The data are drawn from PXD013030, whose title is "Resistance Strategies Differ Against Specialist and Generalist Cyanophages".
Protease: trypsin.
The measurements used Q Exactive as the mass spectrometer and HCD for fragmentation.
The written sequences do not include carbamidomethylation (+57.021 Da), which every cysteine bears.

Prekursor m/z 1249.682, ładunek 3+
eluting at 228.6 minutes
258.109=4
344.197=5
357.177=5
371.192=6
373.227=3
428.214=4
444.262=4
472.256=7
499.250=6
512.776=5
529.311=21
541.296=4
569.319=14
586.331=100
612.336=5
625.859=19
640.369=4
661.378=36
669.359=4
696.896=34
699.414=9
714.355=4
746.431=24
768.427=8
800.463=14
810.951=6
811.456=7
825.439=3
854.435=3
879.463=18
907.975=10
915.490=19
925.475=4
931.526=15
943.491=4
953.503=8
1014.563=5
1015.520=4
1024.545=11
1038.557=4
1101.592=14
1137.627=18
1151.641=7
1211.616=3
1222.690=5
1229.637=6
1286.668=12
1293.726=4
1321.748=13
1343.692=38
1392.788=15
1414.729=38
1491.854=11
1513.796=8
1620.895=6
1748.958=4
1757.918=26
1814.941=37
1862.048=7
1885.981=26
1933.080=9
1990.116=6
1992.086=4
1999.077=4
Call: VPTLSAAQGQALIAAVEQIAGPFVAGGQSVDTIGPSLGR
Probability: 98%
Mods: none
Calculated mass: 3746.0003 Da
Intensity explained: 71%
Backbone bonds with an ion: 25 of 38
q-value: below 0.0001
Order not shown by the fragments: V1-A7, I13-A14, P22-F23, G27-Q28, P35-R39
Annotated peaks: {"y6": 586.331, "y14": 1343.692, "y15": 1414.729, "y19": 1814.941, "y18": 1757.918, "y20": 1885.981, "y5": 529.311, "y9": 915.490, "y18++": 879.463, "b12": 1137.627, "b15": 1392.788, "y8": 800.463, "y11": 1101.592, "b14": 1321.748, "y13": 1286.668, "b16": 1491.854, "b11": 1024.545, "y19++": 907.975, "b20": 1933.080, "y7": 699.414, "b8": 768.427, "y16": 1513.796, "b10": 953.503, "int. PFVAG": 472.256, "b19": 1862.048, "b21": 1990.116, "int. EQI": 371.192, "b17": 1620.895, "y10": 1014.563, "int. PFV": 344.197, "int. VEQ": 357.177, "y21": 1999.077, "b18": 1748.958, "b7": 640.369, "y20++": 943.491, "int. PTLSAA": 541.296, "int. AVEQ": 428.214, "int. EQ": 258.109, "b9": 825.439}